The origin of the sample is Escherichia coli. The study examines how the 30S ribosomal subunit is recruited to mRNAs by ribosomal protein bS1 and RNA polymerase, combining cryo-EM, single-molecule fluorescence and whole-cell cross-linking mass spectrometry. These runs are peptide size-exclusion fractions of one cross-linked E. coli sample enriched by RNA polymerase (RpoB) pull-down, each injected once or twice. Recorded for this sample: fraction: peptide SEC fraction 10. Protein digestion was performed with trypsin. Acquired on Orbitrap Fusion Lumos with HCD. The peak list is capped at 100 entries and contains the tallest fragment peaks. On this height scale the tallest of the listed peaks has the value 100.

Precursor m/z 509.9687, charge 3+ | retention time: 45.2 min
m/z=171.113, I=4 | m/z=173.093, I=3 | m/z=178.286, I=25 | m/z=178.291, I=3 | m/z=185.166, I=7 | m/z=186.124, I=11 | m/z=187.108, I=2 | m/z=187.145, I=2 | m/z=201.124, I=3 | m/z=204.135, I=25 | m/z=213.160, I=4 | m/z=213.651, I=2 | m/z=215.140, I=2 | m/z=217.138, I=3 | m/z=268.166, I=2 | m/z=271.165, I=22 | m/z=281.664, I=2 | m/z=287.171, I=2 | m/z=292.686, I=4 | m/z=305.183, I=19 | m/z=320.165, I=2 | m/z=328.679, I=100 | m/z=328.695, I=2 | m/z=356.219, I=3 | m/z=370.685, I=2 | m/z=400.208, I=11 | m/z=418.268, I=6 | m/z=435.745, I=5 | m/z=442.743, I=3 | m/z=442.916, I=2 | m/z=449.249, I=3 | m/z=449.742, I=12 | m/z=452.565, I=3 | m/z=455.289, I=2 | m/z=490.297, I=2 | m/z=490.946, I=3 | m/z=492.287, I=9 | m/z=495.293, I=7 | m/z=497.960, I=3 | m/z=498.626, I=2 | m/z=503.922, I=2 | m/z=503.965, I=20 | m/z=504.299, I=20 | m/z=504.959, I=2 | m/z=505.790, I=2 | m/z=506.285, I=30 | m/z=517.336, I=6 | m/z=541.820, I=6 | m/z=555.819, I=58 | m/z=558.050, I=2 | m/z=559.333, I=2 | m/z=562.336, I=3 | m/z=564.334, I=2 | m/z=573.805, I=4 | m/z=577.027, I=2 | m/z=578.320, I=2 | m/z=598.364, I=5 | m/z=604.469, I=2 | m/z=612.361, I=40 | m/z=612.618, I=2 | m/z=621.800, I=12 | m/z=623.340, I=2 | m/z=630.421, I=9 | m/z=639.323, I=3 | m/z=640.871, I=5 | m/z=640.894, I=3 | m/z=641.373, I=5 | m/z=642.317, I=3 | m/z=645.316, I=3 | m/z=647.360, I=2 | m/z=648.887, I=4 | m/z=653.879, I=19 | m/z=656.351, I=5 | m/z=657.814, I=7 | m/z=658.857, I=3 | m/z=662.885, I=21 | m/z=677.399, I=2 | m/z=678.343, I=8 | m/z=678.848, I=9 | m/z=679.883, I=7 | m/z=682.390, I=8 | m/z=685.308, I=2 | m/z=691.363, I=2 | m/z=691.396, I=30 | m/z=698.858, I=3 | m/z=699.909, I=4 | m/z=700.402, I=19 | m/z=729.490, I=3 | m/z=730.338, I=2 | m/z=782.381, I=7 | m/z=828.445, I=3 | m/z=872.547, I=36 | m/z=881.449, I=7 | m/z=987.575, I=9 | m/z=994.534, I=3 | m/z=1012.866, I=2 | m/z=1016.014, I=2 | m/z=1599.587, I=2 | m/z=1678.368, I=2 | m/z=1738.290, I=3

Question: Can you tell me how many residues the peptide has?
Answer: Peptide length = 13 residues.

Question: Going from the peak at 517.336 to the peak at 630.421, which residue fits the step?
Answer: A gap of 113.085 fits leucine or isoleucine (L/I), residue mass 113.084.

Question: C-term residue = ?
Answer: K (lysine).

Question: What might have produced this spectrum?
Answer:
1) IRRDDE(me)VIVLTGK (confidence 0.90)

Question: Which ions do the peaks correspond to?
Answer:
204.14 y2
305.18 y3
418.27 y4
517.34 y5
630.42 y6
729.49 y7
872.55 y8
987.58 y9
213.65 b3^2
271.17 b4^2
656.35 b5
328.68 b5^2
400.21 b6^2
449.74 b7^2
506.29 b8^2
555.82 b9^2
612.36 b10^2
662.89 b11^2
691.40 b12^2
186.12 y2-H2O
187.11 y2-NH3
287.17 y3-H2O
201.12 y4-NH3^2
639.32 b5-NH3
320.17 b5-NH3^2
782.38 b6-NH3
881.45 b7-NH3
994.53 b8-NH3
653.88 b11-H2O^2
682.39 b12-H2O^2
503.97 parent-H2O^3
185.17 int. VI-CO
187.15 int. LT-CO
213.16 int. VI
215.14 int. LT
356.22 int. E(me)VI
455.29 int. E(me)VIV
504.30 parent-H2O^3 isotope

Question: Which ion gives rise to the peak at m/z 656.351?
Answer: m/z 656.351 represents b5, namely the first 5 residues (IRRDD), charge 1+.

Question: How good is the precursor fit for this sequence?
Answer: The theoretical m/z is 509.9666, which gives an error of +4.1 ppm.

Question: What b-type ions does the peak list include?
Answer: b3, b4, b5, b6, b7, b8, b9, b10, b11 and b12.